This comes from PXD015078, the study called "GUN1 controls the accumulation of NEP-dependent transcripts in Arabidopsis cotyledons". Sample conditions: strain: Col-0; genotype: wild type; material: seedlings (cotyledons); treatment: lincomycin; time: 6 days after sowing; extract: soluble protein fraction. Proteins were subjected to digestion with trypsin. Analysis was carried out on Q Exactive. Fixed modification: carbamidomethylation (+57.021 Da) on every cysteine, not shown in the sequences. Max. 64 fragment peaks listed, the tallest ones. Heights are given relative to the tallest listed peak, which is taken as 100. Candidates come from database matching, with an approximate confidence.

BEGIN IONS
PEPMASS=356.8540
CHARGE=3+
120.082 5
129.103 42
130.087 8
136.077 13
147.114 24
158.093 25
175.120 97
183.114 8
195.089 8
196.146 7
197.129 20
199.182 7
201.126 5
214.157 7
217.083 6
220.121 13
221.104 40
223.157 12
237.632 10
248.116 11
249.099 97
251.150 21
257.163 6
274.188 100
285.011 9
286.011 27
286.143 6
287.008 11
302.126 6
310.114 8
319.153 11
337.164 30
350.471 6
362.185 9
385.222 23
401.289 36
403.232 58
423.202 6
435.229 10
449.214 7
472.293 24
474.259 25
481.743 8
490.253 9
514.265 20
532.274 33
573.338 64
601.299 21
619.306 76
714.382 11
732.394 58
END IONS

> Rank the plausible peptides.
{"AQHLSEEVR": "99%"}

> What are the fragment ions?
y1 (175.12); y2 (274.19); y3 (403.23); y4 (532.27); y5 (619.31); y6 (732.39); y7^2 (435.23); b3 (337.16); y1-NH3 (158.09); y2-NH3 (257.16); y3-H2O (385.22); y4-H2O (514.27); y5-H2O (601.30); y6-H2O (714.38); y8-H2O^2 (490.25); b3-H2O (319.15); int. LS-H2O (183.11); int. LS (201.13); int. SE (217.08); int. HL-CO (223.16); int. HL (251.15)

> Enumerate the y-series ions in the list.
y1, y2, y3, y4, y5, y6 and y7.

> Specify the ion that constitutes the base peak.
The m/z 274.188 peak is y2, meaning the last 2 residues (VR), charge 1+.

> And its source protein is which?
Large ribosomal subunit protein uL3z (ARP1, P17094), residues 107 to 115; it is shared, with other genes numbering 10.

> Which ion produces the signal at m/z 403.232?
The peak at m/z 403.232 belongs to y3, i.e. the last 3 residues (EVR), charge 1+.